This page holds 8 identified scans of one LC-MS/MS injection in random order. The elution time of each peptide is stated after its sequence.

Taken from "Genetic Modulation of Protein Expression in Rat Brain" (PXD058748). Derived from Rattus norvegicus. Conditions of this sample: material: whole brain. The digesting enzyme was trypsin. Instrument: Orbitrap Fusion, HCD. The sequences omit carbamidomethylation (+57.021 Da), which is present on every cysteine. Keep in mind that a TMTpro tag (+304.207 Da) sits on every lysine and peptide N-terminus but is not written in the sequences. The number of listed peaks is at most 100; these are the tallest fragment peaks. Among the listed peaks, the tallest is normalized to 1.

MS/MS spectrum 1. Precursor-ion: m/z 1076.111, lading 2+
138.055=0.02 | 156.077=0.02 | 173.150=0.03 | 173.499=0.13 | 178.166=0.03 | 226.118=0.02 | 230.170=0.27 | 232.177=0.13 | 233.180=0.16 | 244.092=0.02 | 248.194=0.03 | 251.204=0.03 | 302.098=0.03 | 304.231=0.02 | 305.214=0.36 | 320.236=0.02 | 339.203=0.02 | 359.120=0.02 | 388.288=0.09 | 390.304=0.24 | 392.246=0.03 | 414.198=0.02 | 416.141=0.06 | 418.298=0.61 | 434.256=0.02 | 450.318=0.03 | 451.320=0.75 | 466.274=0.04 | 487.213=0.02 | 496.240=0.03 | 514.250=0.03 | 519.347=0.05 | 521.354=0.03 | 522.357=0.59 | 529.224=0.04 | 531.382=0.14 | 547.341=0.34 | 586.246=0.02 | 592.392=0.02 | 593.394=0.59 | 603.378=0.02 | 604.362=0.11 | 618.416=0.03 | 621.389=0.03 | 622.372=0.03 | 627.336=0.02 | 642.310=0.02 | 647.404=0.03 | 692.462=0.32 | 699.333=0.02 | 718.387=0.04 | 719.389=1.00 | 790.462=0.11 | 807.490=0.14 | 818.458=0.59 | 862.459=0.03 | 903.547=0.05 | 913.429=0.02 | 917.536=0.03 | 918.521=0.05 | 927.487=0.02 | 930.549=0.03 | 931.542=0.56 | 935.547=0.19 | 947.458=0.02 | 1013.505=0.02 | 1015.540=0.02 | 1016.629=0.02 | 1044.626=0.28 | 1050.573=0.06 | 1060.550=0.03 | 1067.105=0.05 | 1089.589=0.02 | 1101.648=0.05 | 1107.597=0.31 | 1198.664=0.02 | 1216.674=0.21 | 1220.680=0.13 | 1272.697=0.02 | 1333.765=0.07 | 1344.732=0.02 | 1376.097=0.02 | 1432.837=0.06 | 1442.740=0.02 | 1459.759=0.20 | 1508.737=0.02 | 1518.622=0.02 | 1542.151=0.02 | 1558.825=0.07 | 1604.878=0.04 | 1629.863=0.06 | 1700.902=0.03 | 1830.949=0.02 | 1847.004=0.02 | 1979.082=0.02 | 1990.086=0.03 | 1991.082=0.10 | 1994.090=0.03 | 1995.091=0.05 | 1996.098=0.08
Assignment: LEGDVLLGDQDVAAK (prob. 99%)
Matched peaks: b4 (719.389) | y1 (451.320) | b1 (418.298) | b5 (818.458) | y2 (522.357) | y3 (593.394) | b6 (931.542) | intact tag (305.214) | b2 (547.341) | y4 (692.462) | y8 (1107.597) | b7 (1044.626) | a1 (390.304) | b9 (1216.674) | b11 (1459.759) | y6 (935.547) | y5 (807.490) | y9 (1220.680) | y5-NH3 (790.462) | b3 (604.362) | b12 (1558.825) | y10 (1333.765) | int(GDQD) (416.141) | y11 (1432.837) | b13 (1629.863) | y7 (1050.573) | y6-NH3 (918.521) | b8 (1101.648) | a2 (519.347) | a6 (903.547) | precursor-H2O++ (1067.105) | y13 (1604.878) | b14 (1700.902) | y6-H2O (917.536) | int(EGD) (302.098) | a7 (1016.629) | b10 (1344.732) | int(DQD) (359.120) | int(LGDQ) (414.198) | int(DQ) (244.092) | b11-NH3 (1442.740) | b9-H2O (1198.664) | y8-H2O (1089.589)
Retention time: 71.0 min

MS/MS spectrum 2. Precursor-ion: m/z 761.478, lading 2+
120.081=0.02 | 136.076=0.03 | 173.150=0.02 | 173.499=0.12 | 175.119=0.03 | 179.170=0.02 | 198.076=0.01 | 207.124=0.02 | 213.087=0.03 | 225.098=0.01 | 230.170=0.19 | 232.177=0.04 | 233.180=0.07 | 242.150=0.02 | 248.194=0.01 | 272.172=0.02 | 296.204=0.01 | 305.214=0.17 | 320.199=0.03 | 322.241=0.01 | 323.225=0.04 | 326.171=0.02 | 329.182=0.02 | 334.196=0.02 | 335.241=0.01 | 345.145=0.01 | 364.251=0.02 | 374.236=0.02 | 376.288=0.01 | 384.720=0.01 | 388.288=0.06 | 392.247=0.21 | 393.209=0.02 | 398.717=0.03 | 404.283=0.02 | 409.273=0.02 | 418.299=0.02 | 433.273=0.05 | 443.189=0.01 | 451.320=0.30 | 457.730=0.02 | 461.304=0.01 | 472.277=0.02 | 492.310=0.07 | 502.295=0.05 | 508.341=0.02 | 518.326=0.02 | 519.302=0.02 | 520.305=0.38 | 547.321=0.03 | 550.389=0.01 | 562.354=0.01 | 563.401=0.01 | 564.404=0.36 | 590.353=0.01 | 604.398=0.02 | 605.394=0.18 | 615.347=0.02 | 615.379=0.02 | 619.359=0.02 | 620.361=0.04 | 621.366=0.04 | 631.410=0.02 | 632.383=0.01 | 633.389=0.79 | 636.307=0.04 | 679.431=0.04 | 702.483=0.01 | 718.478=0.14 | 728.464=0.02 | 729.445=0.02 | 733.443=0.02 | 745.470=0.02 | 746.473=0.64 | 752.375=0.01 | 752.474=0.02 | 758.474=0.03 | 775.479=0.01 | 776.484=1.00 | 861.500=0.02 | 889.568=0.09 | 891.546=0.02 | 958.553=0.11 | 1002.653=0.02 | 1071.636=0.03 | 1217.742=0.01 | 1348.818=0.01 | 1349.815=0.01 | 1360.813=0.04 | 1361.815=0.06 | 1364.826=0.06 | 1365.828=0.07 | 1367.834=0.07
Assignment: SQLIPDLK (prob. 99%)
Matched peaks: y4 (776.484) | b3 (633.389) | b4 (746.473) | b2 (520.305) | y2 (564.404) | y1 (451.320) | b1 (392.247) | a3 (605.394) | intact tag (305.214) | a4 (718.478) | b6 (958.553) | y5 (889.568) | a2 (492.310) | b2-H2O (502.295) | y3 (679.431) | int(PD) (213.087) | b7 (1071.636) | y4-H2O (758.474) | a1 (364.251) | int(IPD) (326.171) | y6 (1002.653) | precursor-H2O++ (752.474) | b4-NH3 (729.445) | int(QL) (242.150) | b4-H2O (728.464) | b3-H2O (615.379)
Retention time: 65.5 min

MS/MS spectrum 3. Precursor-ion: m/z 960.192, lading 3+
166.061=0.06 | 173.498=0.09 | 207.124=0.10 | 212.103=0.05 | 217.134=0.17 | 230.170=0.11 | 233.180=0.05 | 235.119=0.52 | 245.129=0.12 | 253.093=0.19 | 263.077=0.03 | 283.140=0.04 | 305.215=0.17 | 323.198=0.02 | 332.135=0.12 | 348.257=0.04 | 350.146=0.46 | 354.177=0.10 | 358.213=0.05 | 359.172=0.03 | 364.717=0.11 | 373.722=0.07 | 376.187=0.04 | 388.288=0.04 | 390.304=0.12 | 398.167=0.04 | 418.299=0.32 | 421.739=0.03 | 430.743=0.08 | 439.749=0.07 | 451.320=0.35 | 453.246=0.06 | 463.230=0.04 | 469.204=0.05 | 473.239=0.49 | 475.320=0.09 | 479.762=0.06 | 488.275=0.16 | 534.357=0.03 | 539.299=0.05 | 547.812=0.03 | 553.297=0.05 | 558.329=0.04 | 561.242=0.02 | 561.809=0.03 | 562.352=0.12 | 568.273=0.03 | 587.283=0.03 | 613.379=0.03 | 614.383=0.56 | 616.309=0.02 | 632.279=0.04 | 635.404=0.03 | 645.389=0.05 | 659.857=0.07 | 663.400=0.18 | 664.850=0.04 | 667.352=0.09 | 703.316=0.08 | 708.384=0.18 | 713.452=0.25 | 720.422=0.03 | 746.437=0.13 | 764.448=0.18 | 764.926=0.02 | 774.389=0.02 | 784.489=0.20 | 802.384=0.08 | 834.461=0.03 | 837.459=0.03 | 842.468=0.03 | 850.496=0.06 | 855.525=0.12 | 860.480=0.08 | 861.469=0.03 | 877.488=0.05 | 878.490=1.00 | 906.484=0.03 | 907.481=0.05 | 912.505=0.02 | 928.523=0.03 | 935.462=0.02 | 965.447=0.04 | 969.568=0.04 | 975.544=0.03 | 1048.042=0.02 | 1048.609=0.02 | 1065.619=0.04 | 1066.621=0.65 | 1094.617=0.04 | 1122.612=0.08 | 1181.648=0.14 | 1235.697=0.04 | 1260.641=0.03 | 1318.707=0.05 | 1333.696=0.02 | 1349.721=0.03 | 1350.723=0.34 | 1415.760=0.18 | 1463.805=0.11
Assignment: IGSTTNPFLDIPHDPNAAVYK (prob. 99%)
Matched peaks: b6 (878.490) | y7 (1066.621) | y2 (614.383) | int(PH) (235.119) | int(PFLD) (473.239) | int(PHD) (350.146) | y1 (451.320) | b10 (1350.723) | b1 (418.299) | y3 (713.452) | y4 (784.489) | int(HD) (253.093) | y10++ (708.384) | b5 (764.448) | y10 (1415.760) | b4 (663.400) | int(PF-CO) (217.134) | intact tag (305.215) | y8 (1181.648) | b5-H2O (746.437) | int(PF) (245.129) | y5 (855.525) | b3 (562.352) | a1 (390.304) | b11 (1463.805) | int(PNAA) (354.177) | int(PH-CO) (207.124) | b2 (475.320) | b8 (1122.612) | b6-H2O (860.480) | y9++ (659.857) | int(PNAAV) (453.246) | a6 (850.496) | int(NP) (212.103) | b4-H2O (645.389) | y9 (1318.707) | int(PFL) (358.213) | int(PNA) (283.140) | int(PHDPNA) (632.279) | y6 (969.568) | b9 (1235.697) | a8 (1094.617) | int(FLD) (376.187) | int(DPNA) (398.167) | int(DIPH) (463.230) | a4 (635.404) | a3 (534.357) | b6-NH3 (861.469) | b7 (975.544) | int(NPF) (359.172) | y11++ (764.926) | int(PHDPN) (561.242) | b17++ (1048.042) | b10-NH3 (1333.696) | int(PNAAVY) (616.309)
Retention time: 83.4 min

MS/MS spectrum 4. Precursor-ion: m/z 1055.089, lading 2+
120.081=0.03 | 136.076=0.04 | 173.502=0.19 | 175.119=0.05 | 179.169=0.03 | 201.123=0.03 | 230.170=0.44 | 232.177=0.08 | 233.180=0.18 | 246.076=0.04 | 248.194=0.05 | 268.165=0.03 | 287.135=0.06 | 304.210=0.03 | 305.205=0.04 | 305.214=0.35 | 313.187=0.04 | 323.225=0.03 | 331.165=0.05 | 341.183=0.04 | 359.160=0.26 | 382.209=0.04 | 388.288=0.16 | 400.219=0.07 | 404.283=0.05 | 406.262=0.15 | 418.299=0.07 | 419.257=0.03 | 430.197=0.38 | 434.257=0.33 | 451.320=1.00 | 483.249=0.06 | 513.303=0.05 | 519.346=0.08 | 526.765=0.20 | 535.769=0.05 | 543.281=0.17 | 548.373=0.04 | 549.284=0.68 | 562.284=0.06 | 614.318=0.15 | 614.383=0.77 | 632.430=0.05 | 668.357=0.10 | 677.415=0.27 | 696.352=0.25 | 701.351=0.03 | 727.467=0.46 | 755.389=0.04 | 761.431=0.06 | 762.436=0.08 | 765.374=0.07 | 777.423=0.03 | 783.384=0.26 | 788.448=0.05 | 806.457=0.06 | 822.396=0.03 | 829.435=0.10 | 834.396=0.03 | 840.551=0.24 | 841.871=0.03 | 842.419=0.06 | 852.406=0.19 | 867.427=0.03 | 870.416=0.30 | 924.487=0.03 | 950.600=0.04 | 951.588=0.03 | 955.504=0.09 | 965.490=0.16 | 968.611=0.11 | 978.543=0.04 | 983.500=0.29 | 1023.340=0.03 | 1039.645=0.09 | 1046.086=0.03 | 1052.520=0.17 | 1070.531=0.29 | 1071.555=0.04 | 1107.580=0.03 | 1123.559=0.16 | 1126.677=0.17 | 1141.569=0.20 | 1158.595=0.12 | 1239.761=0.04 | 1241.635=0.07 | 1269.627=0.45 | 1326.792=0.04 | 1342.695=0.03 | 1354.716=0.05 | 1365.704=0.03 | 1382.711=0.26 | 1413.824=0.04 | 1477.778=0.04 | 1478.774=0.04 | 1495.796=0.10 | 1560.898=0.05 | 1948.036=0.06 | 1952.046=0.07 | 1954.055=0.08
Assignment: EDFSSLSAQLLYK (prob. 99%)
Matched peaks: y1 (451.320) | y2 (614.383) | b2 (549.284) | y3 (727.467) | b9 (1269.627) | intact tag (305.214) | b1 (434.257) | b5 (870.416) | b7 (1070.531) | b6 (983.500) | b4 (783.384) | b10 (1382.711) | b3 (696.352) | y4 (840.551) | b8 (1141.569) | b5-H2O (852.406) | y7 (1126.677) | b7-H2O (1052.520) | b8-H2O (1123.559) | b6-H2O (965.490) | a1 (406.262) | y5 (968.611) | b11 (1495.796) | a3 (668.357) | a6 (955.504) | y6 (1039.645) | b4-H2O (765.374) | a9 (1241.635) | int(LSAQ) (400.219) | a5 (842.419) | int(SAQ) (287.135) | a10 (1354.716) | y11 (1560.898) | b11-NH3 (1478.774) | b11-H2O (1477.778) | y9 (1326.792) | y8 (1239.761) | a4 (755.389) | imm. Y (136.076) | int(AQL) (313.187) | y10 (1413.824) | int(SL) (201.123) | precursor-H2O++ (1046.086) | y5-NH3 (951.588) | imm. F (120.081)
Retention time: 89.4 min

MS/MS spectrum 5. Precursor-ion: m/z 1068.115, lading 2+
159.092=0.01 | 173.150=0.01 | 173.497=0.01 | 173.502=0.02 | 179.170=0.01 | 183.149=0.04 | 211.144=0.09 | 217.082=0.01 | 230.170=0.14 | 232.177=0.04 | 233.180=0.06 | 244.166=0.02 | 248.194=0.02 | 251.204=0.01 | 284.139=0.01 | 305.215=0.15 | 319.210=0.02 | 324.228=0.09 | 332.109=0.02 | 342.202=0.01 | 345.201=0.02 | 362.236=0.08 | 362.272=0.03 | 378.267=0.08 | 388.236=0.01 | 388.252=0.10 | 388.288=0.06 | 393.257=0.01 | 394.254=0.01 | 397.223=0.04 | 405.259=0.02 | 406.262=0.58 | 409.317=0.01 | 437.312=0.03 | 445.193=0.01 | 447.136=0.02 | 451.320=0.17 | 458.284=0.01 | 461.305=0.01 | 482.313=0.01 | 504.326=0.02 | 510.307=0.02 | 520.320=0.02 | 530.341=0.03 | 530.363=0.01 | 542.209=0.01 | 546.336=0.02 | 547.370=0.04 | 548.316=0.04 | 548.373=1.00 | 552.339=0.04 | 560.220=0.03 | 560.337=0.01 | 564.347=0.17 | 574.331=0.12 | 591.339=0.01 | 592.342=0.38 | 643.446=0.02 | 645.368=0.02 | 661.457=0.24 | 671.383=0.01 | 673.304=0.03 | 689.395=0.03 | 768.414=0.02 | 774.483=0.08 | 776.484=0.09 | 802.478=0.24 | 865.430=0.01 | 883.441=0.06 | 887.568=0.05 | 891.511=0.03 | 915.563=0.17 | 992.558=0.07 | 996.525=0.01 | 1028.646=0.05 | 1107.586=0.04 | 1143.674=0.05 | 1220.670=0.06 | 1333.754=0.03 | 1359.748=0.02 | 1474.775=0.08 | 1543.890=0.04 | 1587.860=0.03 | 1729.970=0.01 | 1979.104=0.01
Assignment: TWPLILDTDDLPK (prob. 99%)
Matched peaks: y2 (548.373) | b1 (406.262) | b2 (592.342) | b4 (802.478) | y3 (661.457) | a2 (564.347) | y1 (451.320) | b5 (915.563) | intact tag (305.215) | b2-H2O (574.331) | int(PL) (211.144) | y4 (776.484) | int(PLI) (324.228) | a1 (378.267) | a4 (774.483) | b10 (1474.775) | y6 (992.558) | y8 (1220.670) | b7 (1143.674) | b6 (1028.646) | a5 (887.568) | y7 (1107.586) | int(PLILD) (552.339) | int(PL-CO) (183.149) | y11 (1543.890) | int(WPL) (397.223) | y5 (891.511) | b3 (689.395) | y9 (1333.754) | int(PLIL) (437.312) | b11 (1587.860) | int(DTD) (332.109) | int(DTDD) (447.136) | b9 (1359.748) | y3-H2O (643.446) | int(WPLI) (510.307) | imm. W (159.092) | int(ILD) (342.202) | int(LDTD) (445.193) | y2-H2O (530.363) | y12 (1729.970) | int(WP) (284.139) | b3-H2O (671.383) | int(DT) (217.082)
Retention time: 94.0 min

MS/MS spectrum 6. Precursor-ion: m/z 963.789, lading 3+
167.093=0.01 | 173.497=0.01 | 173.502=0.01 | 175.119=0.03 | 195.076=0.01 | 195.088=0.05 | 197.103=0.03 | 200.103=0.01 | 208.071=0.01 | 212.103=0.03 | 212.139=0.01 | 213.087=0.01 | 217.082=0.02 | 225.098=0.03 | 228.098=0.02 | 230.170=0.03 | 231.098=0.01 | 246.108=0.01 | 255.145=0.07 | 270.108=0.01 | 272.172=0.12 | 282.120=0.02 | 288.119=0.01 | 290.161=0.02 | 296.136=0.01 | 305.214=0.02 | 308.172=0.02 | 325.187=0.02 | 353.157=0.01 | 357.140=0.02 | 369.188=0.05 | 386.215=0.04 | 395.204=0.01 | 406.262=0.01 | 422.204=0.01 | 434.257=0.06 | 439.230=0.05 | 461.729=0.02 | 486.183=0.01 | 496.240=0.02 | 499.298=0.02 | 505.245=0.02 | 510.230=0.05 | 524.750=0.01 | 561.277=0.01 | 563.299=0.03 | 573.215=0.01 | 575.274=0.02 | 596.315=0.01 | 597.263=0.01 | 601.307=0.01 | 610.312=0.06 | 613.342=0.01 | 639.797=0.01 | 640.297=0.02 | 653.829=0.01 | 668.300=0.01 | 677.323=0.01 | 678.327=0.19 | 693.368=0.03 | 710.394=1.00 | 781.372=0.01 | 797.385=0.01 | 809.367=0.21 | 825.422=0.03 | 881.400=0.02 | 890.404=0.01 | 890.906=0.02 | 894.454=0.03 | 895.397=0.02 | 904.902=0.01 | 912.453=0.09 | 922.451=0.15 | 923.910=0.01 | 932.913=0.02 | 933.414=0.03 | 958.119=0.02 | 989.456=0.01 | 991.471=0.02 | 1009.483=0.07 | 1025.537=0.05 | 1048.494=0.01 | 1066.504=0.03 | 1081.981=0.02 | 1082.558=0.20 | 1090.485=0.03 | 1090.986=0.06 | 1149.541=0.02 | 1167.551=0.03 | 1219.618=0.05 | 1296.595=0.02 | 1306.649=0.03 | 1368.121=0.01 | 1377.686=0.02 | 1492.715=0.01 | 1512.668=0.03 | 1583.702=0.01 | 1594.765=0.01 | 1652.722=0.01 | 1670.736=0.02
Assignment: EEDMLSGTETDASHGLSDPNLNPR (prob. 99%)
Matched peaks: y6 (710.394) | b4 (809.367) | y10 (1082.558) | b3 (678.327) | b5 (922.451) | y2 (272.172) | y8 (912.453) | y2-NH3 (255.145) | b6 (1009.483) | b1 (434.257) | y11++ (610.312) | b18++ isotope (1090.986) | int(PNLN) (439.230) | y11 (1219.618) | int(HG) (195.088) | y3-NH3 (369.188) | y9 (1025.537) | y3 (386.215) | int(SH) (225.098) | b7 (1066.504) | y1 (175.119) | y6-NH3 (693.368) | b15++ isotope (933.414) | b18++ (1090.485) | y12 (1306.649) | b8 (1167.551) | b11 (1512.668) | y7 (825.422) | b2 (563.299) | int(PN) (212.103) | int(SH-CO) (197.103) | a5 (894.454) | b9 (1296.595) | b15++ (932.913) | y13 (1377.686) | intact tag (305.214) | int(SGT-H2O) (228.098) | int(SHG) (282.120) | y4 (499.298) | b14-H2O++ (895.397) | precursor-NH3+++ (958.119) | int(PNL) (325.187) | b8-H2O (1149.541) | b13 (1670.736) | b6-H2O (991.471) | int(TD) (217.082) | int(HGL) (308.172) | y5-NH3 (596.315) | int(DP) (213.087) | a4 (781.372) | int(HG-CO) (167.093) | y11-H2O++ (601.307) | int(GTE) (288.119) | b7-H2O (1048.494) | b12 (1583.702) | y12++ (653.829) | int(SHGL) (395.204) | a1 (406.262) | y14 (1492.715) | int(GTE-H2O) (270.108) | int(ASHG) (353.157) | b13-H2O (1652.722) | b16++ (989.456) | int(TE) (231.098) | int(ASH) (296.136) | y15++ (797.385) | int(SGT) (246.108) | y5 (613.342) | b15-H2O++ (923.910)
Retention time: 48.9 min

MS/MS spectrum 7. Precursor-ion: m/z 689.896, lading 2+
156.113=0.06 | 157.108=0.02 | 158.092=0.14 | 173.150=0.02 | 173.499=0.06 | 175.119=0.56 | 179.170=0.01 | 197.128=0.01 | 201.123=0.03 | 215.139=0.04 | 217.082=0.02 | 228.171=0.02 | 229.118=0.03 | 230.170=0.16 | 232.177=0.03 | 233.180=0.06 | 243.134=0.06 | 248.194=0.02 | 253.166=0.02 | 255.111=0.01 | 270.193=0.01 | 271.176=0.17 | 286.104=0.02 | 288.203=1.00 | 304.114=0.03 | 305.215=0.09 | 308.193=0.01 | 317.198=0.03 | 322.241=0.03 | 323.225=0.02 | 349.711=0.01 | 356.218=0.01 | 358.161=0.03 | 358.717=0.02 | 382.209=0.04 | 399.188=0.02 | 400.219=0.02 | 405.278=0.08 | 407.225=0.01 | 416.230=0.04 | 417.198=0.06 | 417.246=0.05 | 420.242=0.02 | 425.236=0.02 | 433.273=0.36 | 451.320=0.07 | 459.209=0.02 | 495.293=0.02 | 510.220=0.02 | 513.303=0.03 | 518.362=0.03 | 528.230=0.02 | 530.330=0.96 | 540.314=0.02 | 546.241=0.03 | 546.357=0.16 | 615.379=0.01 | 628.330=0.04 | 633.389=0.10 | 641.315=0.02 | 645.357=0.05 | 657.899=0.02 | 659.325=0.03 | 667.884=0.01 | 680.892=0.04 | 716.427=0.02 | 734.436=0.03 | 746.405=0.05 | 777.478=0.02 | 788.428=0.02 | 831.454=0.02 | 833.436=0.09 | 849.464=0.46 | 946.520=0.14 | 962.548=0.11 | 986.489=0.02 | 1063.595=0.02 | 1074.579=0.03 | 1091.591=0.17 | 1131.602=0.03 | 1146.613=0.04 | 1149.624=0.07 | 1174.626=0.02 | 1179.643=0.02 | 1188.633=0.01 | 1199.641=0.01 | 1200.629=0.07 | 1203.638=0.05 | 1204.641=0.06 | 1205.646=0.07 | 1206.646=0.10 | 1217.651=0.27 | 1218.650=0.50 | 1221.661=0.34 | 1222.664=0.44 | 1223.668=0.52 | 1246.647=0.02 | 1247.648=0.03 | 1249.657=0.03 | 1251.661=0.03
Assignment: QLSTDLELR (prob. 99%)
Matched peaks: y2 (288.203) | y4 (530.330) | y1 (175.119) | b5 (849.464) | b1 (433.273) | b7 (1091.591) | y2-NH3 (271.176) | b2 (546.357) | y1-NH3 (158.092) | y8 (946.520) | b6 (962.548) | b3 (633.389) | intact tag (305.215) | y7 (833.436) | a1 (405.278) | int(LE) (243.134) | int(LSTD) (417.198) | y3 (417.246) | y6 (746.405) | y5 (645.357) | int(LE-CO) (215.139) | y5-NH3 (628.330) | precursor-H2O++ (680.892) | int(LS) (201.123) | int(STD) (304.114) | b4 (734.436) | int(DLE) (358.161) | a2 (518.362) | y4-NH3 (513.303) | int(DL) (229.118) | b5-H2O (831.454) | y3-NH3 (400.219) | a7 (1063.595) | int(TD) (217.082) | int(STD-H2O) (286.104) | int(TDLE) (459.209) | y1-H2O (157.108) | b4-H2O (716.427) | b3-H2O (615.379) | int(LEL) (356.218) | y2-H2O (270.193)
Retention time: 47.4 min

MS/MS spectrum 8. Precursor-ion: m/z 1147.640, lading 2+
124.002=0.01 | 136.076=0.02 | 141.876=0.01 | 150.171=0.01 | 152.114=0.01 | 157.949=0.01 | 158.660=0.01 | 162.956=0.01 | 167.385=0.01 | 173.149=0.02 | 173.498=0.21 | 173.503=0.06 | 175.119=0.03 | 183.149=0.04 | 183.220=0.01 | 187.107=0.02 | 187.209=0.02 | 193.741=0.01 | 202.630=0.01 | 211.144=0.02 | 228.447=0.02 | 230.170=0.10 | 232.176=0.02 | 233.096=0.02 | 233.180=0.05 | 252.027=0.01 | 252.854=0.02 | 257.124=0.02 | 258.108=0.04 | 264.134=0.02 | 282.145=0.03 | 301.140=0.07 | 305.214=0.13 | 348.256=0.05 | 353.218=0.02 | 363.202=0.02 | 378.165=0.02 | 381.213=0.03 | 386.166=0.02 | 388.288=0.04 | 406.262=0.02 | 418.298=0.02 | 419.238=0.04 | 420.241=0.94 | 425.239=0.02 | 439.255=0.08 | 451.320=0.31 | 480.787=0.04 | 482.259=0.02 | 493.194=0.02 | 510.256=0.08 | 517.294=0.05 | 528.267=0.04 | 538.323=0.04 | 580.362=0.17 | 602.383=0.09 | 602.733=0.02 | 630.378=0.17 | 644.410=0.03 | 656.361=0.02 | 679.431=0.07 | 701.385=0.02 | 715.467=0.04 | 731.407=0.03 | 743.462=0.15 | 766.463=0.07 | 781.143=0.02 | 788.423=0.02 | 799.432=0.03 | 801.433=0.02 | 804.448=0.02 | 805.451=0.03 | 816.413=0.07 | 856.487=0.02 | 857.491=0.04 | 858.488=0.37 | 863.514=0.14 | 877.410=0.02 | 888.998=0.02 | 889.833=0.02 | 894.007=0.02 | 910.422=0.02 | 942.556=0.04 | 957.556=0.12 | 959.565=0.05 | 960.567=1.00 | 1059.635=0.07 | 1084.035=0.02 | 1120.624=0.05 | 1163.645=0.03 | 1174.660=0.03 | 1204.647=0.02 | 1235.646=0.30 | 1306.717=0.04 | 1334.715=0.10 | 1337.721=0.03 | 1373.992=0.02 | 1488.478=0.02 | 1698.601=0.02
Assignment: DPLLDVYDVPPSVEK (prob. 99%)
Matched peaks: y6 (960.567) | b1 (420.241) | b5 (858.488) | y1 (451.320) | b8 (1235.646) | b3 (630.378) | y2 (580.362) | b4 (743.462) | y5 (863.514) | intact tag (305.214) | b6 (957.556) | b9 (1334.715) | a3 (602.383) | int(PPSVE) (510.256) | int(PLLD) (439.255) | y3 (679.431) | y7 (1059.635) | y4 (766.463) | b7 (1120.624) | b2 (517.294) | int(PLLDV) (538.323) | a4 (715.467) | int(PL-CO) (183.149) | y6-H2O (942.556) | a9 (1306.717) | y9 (1337.721) | y8 (1174.660) | int(PPS) (282.145) | int(VPPS) (381.213) | int(PPS-H2O) (264.134) | int(PLLDVY) (701.385) | int(PL) (211.144) | int(DVY) (378.165) | int(DVYD) (493.194) | int(SV) (187.107) | imm. Y (136.076)
Retention time: 86.6 min